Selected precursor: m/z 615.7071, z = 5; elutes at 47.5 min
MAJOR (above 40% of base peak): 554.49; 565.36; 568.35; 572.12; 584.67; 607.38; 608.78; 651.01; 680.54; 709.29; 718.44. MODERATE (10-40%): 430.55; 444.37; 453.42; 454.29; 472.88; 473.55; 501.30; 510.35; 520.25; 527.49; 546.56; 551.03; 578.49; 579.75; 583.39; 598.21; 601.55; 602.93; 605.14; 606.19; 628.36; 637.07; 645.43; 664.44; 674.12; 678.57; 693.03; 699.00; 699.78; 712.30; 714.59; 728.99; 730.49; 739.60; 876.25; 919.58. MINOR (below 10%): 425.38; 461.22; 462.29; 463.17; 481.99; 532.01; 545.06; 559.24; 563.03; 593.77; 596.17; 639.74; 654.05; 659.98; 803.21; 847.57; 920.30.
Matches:
1) YGSGGGSK(tmt)GGSISGGGYGSGGGK(tmt)HSSGGGSR [very high, 99%]
Mods: a TMT 6/10/11-plex tag on K8 and a TMT 6/10/11-plex tag on K23
Formula: C120[13C]8H202N40[15N]2O46
Monoisotopic mass: 3073.4967 Da
Bonds covered: 5 of 30
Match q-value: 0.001
Protein: Keratin, type II cytoskeletal 2 epidermal (KRT2, P35908)
Location: 573-603
Taxon: Homo sapiens
Measured neutral mass: 3073.499 Da
Residues the ladder does not order: Y1-S11, I12-S13, G15-H24, S26-R31
Fragment matches: b(6)-H2O = 461.22 | y(6) = 520.25 | b(11)++ = 563.03 | y(17)+++ = 565.36 | y(18)+++ = 584.67 | y(7) = 607.38 | y(20)+++ = 651.01 | y(17)++ = 847.57 | y(18)++ = 876.25 | y(19)++ or b(28)+++ = 919.58

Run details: The sample was obtained from Mus musculus. Sample conditions: strain: C2C12; material: myoblast cells; treatment: APEX-galectin-1 proximity labeling; extract: streptavidin enrichment of biotinylated proteins. Proteins were digested with trypsin. Acquisition details: instrument Orbitrap Fusion, fragmentation CID. Fragment tolerance: 0.5 m/z.